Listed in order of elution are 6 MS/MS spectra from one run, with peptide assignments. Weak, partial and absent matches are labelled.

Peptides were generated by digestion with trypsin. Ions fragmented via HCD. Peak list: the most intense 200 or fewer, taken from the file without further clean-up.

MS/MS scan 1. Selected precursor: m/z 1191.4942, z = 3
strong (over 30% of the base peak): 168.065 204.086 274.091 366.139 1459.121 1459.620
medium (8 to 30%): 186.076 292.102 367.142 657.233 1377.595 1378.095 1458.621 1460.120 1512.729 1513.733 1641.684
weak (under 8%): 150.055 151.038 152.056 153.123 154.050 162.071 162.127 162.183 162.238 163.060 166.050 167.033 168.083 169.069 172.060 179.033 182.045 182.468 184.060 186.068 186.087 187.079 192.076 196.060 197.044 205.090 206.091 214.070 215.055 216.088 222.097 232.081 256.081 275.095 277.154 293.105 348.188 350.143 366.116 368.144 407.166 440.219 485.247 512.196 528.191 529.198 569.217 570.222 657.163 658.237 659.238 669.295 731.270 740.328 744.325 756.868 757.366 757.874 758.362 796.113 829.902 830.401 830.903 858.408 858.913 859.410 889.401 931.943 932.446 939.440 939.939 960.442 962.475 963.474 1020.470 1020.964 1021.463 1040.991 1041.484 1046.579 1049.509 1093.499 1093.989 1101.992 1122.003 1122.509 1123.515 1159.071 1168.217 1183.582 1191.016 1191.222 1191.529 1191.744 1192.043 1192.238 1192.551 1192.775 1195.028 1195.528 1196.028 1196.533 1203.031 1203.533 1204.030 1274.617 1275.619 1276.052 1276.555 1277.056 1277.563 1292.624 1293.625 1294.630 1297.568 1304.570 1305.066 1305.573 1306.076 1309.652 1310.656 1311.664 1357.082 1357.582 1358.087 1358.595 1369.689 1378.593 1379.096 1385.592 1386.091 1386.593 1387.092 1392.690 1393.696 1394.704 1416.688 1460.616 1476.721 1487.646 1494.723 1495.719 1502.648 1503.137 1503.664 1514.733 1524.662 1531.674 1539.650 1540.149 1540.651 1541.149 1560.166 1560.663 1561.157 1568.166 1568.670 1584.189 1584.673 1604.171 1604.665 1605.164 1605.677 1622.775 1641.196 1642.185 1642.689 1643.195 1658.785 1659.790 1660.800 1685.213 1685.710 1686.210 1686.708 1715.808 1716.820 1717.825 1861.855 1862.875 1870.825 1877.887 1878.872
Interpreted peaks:
168.065 ox HexNAc-2H2O
169.069 ox HexNAc-2H2O 13C
186.076 ox HexNAc-H2O
187.079 ox HexNAc-H2O 13C
204.086 ox HexNAc
205.090 ox HexNAc 13C
206.091 ox HexNAc 13C2
274.091 ox NeuAc-H2O
275.095 ox NeuAc-H2O 13C
277.154 b2
292.102 ox NeuAc
293.105 ox NeuAc 13C
366.139 ox HexHexNAc
367.142 ox HexHexNAc 13C
368.144 ox HexHexNAc 13C2
440.219 b3
485.247 y4
512.196 ox HexHexNAcFuc
528.191 ox Hex2HexNAc
529.198 ox Hex2HexNAc 13C
657.233 ox HexHexNAcNeuAc
658.237 ox HexHexNAcNeuAc 13C
659.238 ox HexHexNAcNeuAc 13C2
756.868 Y1^2+
757.366 Y1^2+ 13C
757.874 Y1^2+ 13C2
858.408 Y2^2+
858.913 Y2^2+ 13C
859.410 Y2^2+ 13C2
939.440 Y3^2+
939.939 Y3^2+ 13C
1309.652 Y0
1310.656 Y0 13C
1311.664 Y0 13C2
1512.729 Y1
1513.733 Y1 13C
1514.733 Y1 13C2
1658.785 Y1+Fuc
1659.790 Y1+Fuc 13C
1660.800 Y1+Fuc 13C2
1715.808 Y2
1716.820 Y2 13C
1717.825 Y2 13C2
1861.855 Y2+Fuc
Proposed sequence: YLYLASN[+2262.8143]HSNK, 90%
Mass error: +0.1 ppm
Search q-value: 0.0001
Observed mass: 3571.461 Da

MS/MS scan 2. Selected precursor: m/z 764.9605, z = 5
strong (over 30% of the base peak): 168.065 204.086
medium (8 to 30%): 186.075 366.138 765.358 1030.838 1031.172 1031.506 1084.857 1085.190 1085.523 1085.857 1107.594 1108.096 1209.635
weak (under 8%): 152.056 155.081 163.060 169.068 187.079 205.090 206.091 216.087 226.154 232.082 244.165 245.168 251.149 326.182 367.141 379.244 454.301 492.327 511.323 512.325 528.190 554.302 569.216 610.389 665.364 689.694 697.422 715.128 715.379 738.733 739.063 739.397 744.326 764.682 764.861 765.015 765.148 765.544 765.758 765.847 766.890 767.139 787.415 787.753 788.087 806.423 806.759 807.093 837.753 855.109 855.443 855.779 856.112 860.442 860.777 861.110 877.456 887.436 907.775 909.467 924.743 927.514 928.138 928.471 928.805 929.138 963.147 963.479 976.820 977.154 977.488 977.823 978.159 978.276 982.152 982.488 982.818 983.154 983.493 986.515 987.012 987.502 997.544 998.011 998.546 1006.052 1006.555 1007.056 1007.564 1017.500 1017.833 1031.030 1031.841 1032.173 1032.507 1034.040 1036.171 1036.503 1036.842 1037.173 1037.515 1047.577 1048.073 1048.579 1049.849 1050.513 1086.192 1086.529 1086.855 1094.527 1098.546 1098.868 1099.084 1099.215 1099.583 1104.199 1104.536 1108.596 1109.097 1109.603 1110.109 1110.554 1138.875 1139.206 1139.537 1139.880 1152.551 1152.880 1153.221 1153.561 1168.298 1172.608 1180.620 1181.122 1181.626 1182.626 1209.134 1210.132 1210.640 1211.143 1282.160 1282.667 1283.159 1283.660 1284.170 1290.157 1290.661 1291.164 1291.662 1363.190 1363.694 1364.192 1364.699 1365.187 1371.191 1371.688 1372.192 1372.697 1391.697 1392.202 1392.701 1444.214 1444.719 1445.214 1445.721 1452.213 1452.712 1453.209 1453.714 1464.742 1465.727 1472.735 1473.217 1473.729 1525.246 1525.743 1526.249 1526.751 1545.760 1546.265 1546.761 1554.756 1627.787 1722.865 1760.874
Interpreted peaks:
155.081 internal GP
168.065 ox HexNAc-2H2O
169.068 ox HexNAc-2H2O 13C
186.075 ox HexNAc-H2O
187.079 ox HexNAc-H2O 13C
204.086 ox HexNAc
205.090 ox HexNAc 13C
206.091 ox HexNAc 13C2
226.154 y2-H2O
244.165 y2
245.168 y2 13C
251.149 internal LH
366.138 ox HexHexNAc
367.141 ox HexHexNAc 13C
492.327 b4
511.323 y5
512.325 y5 13C
554.302 Y1^4+
697.422 y7
738.733 Y1^3+
739.063 Y1^3+ 13C
739.397 Y1^3+ 13C2
787.415 Y1+Fuc^3+
787.753 Y1+Fuc^3+ 13C
788.087 Y1+Fuc^3+ 13C2
806.423 Y2^3+
806.759 Y2^3+ 13C
807.093 Y2^3+ 13C2
855.109 Y2+Fuc^3+
855.443 Y2+Fuc^3+ 13C
855.779 Y2+Fuc^3+ 13C2
856.112 Y2+Fuc^3+ 13C3
860.442 Y3^3+
860.777 Y3^3+ 13C
861.110 Y3^3+ 13C2
1006.052 Y0^2+
1006.555 Y0^2+ 13C
1007.056 Y0^2+ 13C2
1007.564 Y0^2+ 13C3
1107.594 Y1^2+
1108.096 Y1^2+ 13C
1108.596 Y1^2+ 13C2
1109.097 Y1^2+ 13C3
1180.620 Y1+Fuc^2+
1181.122 Y1+Fuc^2+ 13C
1181.626 Y1+Fuc^2+ 13C2
1209.134 Y2^2+
1209.635 Y2^2+ 13C
1210.132 Y2^2+ 13C2
1210.640 Y2^2+ 13C3
1282.160 Y2+Fuc^2+
1282.667 Y2+Fuc^2+ 13C
1283.159 Y2+Fuc^2+ 13C2
1283.660 Y2+Fuc^2+ 13C3
1290.157 Y3^2+
1290.661 Y3^2+ 13C
1291.164 Y3^2+ 13C2
1291.662 Y3^2+ 13C3
1371.191 Y4^2+
1371.688 Y4^2+ 13C
1372.192 Y4^2+ 13C2
1372.697 Y4^2+ 13C3
Proposed sequence: KLHINHNN[+1809.6661]LTESVGPLPK, 90%
Mass error: -0.3 ppm
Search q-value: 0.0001
Observed mass: 3819.766 Da

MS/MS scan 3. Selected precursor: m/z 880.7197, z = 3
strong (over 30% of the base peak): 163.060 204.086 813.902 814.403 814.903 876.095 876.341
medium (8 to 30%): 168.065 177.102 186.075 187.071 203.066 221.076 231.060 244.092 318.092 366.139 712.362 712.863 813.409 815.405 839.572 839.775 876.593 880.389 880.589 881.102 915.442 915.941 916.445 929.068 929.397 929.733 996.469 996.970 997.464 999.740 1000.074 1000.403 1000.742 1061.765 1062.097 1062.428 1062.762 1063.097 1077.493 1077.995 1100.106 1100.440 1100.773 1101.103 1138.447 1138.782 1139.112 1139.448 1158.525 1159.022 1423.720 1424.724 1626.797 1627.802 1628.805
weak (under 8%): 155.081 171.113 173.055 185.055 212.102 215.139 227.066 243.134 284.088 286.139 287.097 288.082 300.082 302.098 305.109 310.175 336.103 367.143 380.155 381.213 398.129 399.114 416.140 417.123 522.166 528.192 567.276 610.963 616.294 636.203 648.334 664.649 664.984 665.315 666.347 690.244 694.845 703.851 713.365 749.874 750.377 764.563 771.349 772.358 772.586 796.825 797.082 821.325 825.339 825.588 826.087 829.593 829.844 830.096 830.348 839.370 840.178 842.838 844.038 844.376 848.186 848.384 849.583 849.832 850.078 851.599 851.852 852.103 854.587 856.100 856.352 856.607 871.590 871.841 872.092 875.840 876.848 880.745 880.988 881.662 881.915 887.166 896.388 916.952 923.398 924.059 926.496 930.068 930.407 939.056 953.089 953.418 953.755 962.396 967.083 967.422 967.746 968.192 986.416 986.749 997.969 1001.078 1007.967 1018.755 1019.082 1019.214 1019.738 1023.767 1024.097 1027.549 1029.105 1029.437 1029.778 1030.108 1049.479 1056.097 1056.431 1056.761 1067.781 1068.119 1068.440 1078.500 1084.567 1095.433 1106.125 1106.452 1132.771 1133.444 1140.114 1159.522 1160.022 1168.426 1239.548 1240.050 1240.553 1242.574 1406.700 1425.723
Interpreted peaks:
155.081 internal GP
168.065 ox HexNAc-2H2O
171.113 internal VA
186.075 ox HexNAc-H2O
187.071 internal AD
204.086 ox HexNAc
212.102 internal PN
215.139 internal TL
286.139 internal VAD
310.175 y2
366.139 ox HexHexNAc
367.143 ox HexHexNAc 13C
381.213 y3
528.192 ox Hex2HexNAc
567.276 y5
648.334 y12^2+
664.649 Y3^3+
664.984 Y3^3+ 13C
665.315 Y3^3+ 13C2
666.347 y6
712.362 Y0^2+
712.863 Y0^2+ 13C
713.365 Y0^2+ 13C2
813.409 y7
813.902 Y1^2+
814.403 Y1^2+ 13C
814.903 Y1^2+ 13C2
815.405 Y1^2+ 13C3
915.442 Y2^2+
915.941 Y2^2+ 13C
916.445 Y2^2+ 13C2
916.952 Y2^2+ 13C3
926.496 y8
996.469 Y3^2+
996.970 Y3^2+ 13C
997.464 Y3^2+ 13C2
997.969 Y3^2+ 13C3
1027.549 y9
1077.493 Y4^2+
1077.995 Y4^2+ 13C
1078.500 Y4^2+ 13C2
1084.567 y10
1158.525 Y5^2+
1159.022 Y5^2+ 13C
1159.522 Y5^2+ 13C2
1160.022 Y5^2+ 13C3
1423.720 Y0
1424.724 Y0 13C
1425.723 Y0 13C2
1626.797 Y1
1627.802 Y1 13C
1628.805 Y1 13C2
Proposed sequence: AGPN[+1216.4229]GTLFVADAYK, 90%
Mass error: +0.0 ppm
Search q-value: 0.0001
Observed mass: 2639.137 Da

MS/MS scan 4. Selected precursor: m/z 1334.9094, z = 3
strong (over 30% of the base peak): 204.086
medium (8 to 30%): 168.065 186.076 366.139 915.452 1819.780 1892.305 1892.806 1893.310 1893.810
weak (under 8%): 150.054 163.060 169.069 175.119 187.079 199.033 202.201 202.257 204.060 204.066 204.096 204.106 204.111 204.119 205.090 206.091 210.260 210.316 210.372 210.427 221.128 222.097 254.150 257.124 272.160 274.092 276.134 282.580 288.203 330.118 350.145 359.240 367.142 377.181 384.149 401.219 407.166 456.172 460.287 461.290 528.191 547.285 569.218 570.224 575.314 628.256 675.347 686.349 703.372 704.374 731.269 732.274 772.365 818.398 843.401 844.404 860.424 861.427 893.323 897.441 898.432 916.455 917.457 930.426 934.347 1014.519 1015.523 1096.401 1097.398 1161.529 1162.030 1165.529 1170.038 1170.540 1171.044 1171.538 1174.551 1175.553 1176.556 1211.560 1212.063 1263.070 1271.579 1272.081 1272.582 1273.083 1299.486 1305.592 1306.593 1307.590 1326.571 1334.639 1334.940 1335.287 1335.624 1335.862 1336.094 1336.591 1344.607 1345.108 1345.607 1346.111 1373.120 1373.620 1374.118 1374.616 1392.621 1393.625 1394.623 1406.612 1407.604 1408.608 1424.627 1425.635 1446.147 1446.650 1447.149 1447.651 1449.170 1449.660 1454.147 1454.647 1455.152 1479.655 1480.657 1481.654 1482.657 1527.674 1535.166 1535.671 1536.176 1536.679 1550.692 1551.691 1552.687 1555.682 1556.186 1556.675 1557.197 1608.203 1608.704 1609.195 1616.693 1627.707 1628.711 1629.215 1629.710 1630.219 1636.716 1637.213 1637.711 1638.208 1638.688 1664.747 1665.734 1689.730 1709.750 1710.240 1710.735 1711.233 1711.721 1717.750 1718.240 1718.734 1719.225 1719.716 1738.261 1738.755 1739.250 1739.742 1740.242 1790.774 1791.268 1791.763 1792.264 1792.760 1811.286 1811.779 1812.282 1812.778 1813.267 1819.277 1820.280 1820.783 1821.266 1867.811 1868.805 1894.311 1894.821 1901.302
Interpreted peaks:
168.065 ox HexNAc-2H2O
169.069 ox HexNAc-2H2O 13C
175.119 y1
186.076 ox HexNAc-H2O
187.079 ox HexNAc-H2O 13C
204.086 ox HexNAc
257.124 internal QQ
276.134 internal FQ
366.139 ox HexHexNAc
367.142 ox HexHexNAc 13C
377.181 internal TFQ
456.172 internal PDQD
460.287 y4
461.290 y4 13C
528.191 ox Hex2HexNAc
575.314 y5
628.256 internal PDQDTA
703.372 y6
704.374 y6 13C
915.452 y8
916.455 y8 13C
917.457 y8 13C2
1014.519 y9
1015.523 y9 13C
1170.038 Y0^2+
1170.540 Y0^2+ 13C
1171.044 Y0^2+ 13C2
1171.538 Y0^2+ 13C3
1174.551 y10
1175.553 y10 13C
1176.556 y10 13C2
1271.579 Y1^2+
1272.081 Y1^2+ 13C
1272.582 Y1^2+ 13C2
1273.083 Y1^2+ 13C3
1305.592 y11
1306.593 y11 13C
1307.590 y11 13C2
1373.120 Y2^2+
1373.620 Y2^2+ 13C
1374.118 Y2^2+ 13C2
1374.616 Y2^2+ 13C3
1392.621 y12
1393.625 y12 13C
1394.623 y12 13C2
1424.627 b13
1425.635 b13 13C
1479.655 y13
1480.657 y13 13C
1481.654 y13 13C2
1482.657 y13 13C3
1550.692 y14
1551.691 y14 13C
1552.687 y14 13C2
1608.704 a15
1636.716 b15
1637.711 b15 13C
Proposed sequence: GLTFQQNASSMC[+57.0215]VPDQDTAIR plus an N-glycan near 1664 Da; its composition is open, 90%
Observed mass: 4001.706 Da

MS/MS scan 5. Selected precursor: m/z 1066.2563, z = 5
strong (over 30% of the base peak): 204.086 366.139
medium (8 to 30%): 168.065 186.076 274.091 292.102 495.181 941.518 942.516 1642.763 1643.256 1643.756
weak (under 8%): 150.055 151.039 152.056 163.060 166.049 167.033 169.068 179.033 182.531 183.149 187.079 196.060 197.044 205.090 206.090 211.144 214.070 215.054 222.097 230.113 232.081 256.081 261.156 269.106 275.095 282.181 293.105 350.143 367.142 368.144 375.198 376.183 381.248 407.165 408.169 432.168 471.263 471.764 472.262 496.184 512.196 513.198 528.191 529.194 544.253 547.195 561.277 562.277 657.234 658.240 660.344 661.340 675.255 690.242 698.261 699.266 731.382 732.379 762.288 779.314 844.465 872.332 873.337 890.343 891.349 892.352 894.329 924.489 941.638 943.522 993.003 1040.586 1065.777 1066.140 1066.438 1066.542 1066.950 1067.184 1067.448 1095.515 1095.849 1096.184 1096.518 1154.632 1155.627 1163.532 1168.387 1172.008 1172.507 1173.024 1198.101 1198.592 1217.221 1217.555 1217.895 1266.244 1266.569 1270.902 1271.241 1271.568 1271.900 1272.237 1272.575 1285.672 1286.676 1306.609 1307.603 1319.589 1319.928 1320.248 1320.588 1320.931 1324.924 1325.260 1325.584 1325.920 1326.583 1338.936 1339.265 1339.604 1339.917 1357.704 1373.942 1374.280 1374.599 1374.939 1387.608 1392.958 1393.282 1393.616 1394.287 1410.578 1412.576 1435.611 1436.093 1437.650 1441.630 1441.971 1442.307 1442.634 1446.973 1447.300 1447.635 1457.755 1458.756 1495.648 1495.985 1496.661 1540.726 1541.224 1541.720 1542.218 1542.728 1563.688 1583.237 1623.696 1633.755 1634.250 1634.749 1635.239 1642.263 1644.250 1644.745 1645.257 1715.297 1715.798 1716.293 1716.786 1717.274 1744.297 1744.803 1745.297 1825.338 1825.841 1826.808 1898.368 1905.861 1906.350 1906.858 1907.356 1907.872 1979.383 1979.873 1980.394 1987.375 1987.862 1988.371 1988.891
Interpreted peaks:
168.065 ox HexNAc-2H2O
169.068 ox HexNAc-2H2O 13C
183.149 internal PI-CO
186.076 ox HexNAc-H2O
187.079 ox HexNAc-H2O 13C
204.086 ox HexNAc
205.090 ox HexNAc 13C
211.144 internal PI
261.156 y3
269.106 b2
274.091 ox NeuAc-H2O
275.095 ox NeuAc-H2O 13C
282.181 internal PIA
292.102 ox NeuAc
293.105 ox NeuAc 13C
366.139 ox HexHexNAc
367.142 ox HexHexNAc 13C
368.144 ox HexHexNAc 13C2
375.198 y4
381.248 internal VPIA
432.168 b3
471.263 y9^2+
471.764 y9^2+ 13C
472.262 y9^2+ 13C2
512.196 ox HexHexNAcFuc
513.198 ox HexHexNAcFuc 13C
528.191 ox Hex2HexNAc
529.194 ox Hex2HexNAc 13C
561.277 y5
562.277 y5 13C
657.234 ox HexHexNAcNeuAc
658.240 ox HexHexNAcNeuAc 13C
660.344 y6
731.382 y7
732.379 y7 13C
844.465 y8
872.332 b7-H2O
873.337 b7-H2O 13C
890.343 b7
891.349 b7 13C
892.352 b7 13C2
941.518 y9
942.516 y9 13C
943.522 y9 13C2
1040.586 y10
1154.632 y11
1155.627 y11 13C
1457.755 y14
1458.756 y14 13C
1642.263 Y1^2+
1642.763 Y1^2+ 13C
1643.256 Y1^2+ 13C2
1643.756 Y1^2+ 13C3
1715.297 Y1+Fuc^2+
1715.798 Y1+Fuc^2+ 13C
1716.293 Y1+Fuc^2+ 13C2
1716.786 Y1+Fuc^2+ 13C3
Proposed sequence: MHYDQSQPPYYNVTAMNVPIAVWNGGK carrying about 2247 Da of N-glycan of unsettled composition, 90%
Observed mass: 5326.245 Da

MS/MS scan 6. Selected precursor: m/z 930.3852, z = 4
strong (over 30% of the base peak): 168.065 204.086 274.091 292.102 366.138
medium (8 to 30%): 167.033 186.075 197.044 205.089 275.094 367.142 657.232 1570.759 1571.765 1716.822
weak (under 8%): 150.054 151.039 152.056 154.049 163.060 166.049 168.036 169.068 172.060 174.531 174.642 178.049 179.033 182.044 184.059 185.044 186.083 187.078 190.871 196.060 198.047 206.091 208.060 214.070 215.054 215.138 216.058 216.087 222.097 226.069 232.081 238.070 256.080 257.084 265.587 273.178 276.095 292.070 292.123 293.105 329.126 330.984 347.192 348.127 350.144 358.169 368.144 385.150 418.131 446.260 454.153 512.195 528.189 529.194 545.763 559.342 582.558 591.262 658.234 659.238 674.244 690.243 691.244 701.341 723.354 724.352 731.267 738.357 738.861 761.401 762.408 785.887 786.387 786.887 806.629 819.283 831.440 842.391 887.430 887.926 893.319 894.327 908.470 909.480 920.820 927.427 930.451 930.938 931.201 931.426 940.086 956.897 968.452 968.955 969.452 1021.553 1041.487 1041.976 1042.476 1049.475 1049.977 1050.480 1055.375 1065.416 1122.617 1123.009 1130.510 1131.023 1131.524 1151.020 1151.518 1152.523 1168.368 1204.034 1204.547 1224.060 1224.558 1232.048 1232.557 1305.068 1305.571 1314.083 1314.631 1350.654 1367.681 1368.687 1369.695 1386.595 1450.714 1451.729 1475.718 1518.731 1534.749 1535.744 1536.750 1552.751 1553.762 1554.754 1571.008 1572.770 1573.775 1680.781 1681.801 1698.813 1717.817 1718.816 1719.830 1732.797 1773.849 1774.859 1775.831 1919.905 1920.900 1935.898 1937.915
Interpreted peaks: -
Proposed sequence: none found
Observed mass: 3717.512 Da